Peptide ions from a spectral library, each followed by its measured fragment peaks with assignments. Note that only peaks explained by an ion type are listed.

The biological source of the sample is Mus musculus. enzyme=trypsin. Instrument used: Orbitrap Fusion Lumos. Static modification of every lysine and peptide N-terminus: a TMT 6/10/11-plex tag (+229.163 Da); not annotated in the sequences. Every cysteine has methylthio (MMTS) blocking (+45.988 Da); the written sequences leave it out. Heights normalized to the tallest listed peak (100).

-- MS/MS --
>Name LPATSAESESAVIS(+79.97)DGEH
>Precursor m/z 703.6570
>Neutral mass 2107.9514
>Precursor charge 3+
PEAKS
{639.273, 100} <y6-H3PO4>
{230.170, 78} <whole tag>
{699.424, 69} <b5>
{343.254, 69} <b1>
{770.461, 68} <b6>
{899.503, 64} <b7>
{681.413, 63} <b5-H2O>
{738.342, 52} <y7-H3PO4>
{156.076, 51} <y1>
{526.189, 49} <y5-H3PO4>
{612.392, 48} <b4>
{896.410, 42} <y9-H3PO4>
{102.055, 41} <immonium E>
{511.344, 37} <b3>
{342.141, 33} <y3>
{199.071, 32} <internal ES-H2O>
{809.378, 32} <y8-H3PO4>
{217.082, 24} <internal ES>
{968.523, 21} <b8-H2O>
{201.087, 20} <internal AE>
{110.071, 19} <immonium H>
{594.381, 19} <b4-H2O>
{624.165, 17} <y5>
{1112.485, 16} <y11-H3PO4>
{986.534, 14} <b8>
{159.076, 13} <internal SA>
Conf.: very strong, 99%

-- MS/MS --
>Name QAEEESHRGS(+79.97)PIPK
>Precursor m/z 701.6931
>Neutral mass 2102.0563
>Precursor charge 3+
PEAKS
{473.328, 100} <y2>
{669.034, 98} <p-H3PO4³⁺>
{662.320, 93} <b10-H3PO4²⁺ M+1>
{661.818, 86} <b10-H3PO4²⁺>
{230.170, 39} <whole tag>
{683.465, 37} <y4>
{816.391, 12} <b5>
{358.229, 10} <b1>
{376.276, 10} <y1>
{110.071, 8} <immonium H>
{598.796, 8} <b8²⁺>
{558.308, 8} <b3>
{687.351, 8} <b4>
{627.307, 7} <b9²⁺>
{595.353, 6} <y9-H3PO4²⁺>
{330.234, 6} <a1>
{903.425, 5} <b6>
{824.434, 5} <y13-H3PO4²⁺>
Conf.: very strong, 99%

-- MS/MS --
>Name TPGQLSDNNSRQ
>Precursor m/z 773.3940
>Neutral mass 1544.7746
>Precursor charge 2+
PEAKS
{1215.571, 100} <y11>
{230.170, 59} <whole tag>
{331.218, 59} <b1>
{618.295, 37} <y5>
{764.391, 26} <p-H2O²⁺>
{303.223, 26} <a1>
{928.492, 21} <b7>
{700.360, 12} <b11²⁺>
{613.350, 12} <b4>
{1118.518, 11} <y10>
{820.354, 11} <y7>
{1198.548, 9} <y11-NH3>
{283.140, 9} <internal PGQ>
{608.289, 9} <y11²⁺>
{933.436, 9} <y8>
{598.283, 8} <internal PGQLSD>
{726.435, 6} <b5>
Conf.: very strong, 99%